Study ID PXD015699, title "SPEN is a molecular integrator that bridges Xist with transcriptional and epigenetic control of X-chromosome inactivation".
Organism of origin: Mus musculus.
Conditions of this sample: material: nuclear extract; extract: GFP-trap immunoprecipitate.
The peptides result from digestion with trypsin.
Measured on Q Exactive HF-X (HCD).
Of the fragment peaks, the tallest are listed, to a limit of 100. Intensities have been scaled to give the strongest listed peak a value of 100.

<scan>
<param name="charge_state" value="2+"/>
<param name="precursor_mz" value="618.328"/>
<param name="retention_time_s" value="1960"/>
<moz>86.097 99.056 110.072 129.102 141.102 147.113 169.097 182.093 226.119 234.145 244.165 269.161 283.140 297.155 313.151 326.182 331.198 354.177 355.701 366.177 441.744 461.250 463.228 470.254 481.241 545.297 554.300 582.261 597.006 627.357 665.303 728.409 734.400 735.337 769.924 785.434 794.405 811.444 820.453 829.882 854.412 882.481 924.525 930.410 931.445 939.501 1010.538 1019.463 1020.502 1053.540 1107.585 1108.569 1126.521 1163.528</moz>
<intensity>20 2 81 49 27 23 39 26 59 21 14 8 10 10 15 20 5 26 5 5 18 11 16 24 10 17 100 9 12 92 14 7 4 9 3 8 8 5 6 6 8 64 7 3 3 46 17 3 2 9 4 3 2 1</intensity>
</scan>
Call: GAPAGPGTPGGGLAR
Estimated confidence: 99%
Modifications: none
Chemical formula: C52H86N18O17
Theoretical neutral mass: 1234.6418 Da
Intensity explained: 65%
Backbone bonds with an ion: 7 of 14
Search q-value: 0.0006
Source protein: MORC family CW-type zinc finger protein 4 (Morc4, Q8BMD7)
Protein positions: 6-20
Organism: Mus musculus
Fragment matches:
y7+	627.36
y8+	728.41
y9+	785.43
y10+	882.48
y10++	441.74
y11+	939.50
y11++	470.25
y12+	1010.54
y13+	1107.59
y13++	554.30
b3+	226.12
b4+	297.16
b5+	354.18
y8-H2O++	355.70
y11-H2O++	461.25
y13-H2O++	545.30
a4+	269.16
a5+	326.18
internal AP-CO	141.10
internal AP	169.10
internal AGPG	283.14
internal GPGT	313.15
internal PAGPGT	481.24
L/I immonium	86.10